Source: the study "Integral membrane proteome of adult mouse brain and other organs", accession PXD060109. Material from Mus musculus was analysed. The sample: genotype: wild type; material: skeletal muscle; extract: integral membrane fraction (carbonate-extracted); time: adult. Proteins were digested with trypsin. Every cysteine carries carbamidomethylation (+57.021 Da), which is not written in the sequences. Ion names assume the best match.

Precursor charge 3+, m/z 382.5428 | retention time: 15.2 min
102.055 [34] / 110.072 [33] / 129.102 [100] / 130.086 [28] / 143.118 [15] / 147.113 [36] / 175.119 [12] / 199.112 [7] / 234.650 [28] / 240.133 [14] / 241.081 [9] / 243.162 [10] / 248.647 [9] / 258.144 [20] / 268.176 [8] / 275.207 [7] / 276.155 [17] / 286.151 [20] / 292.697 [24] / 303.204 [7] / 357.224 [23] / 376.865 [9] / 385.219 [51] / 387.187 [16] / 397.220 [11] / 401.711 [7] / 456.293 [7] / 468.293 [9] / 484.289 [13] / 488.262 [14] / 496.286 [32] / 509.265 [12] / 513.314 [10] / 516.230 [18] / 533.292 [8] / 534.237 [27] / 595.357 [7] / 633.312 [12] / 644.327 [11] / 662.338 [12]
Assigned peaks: no ion series assigned
Best candidate: unknown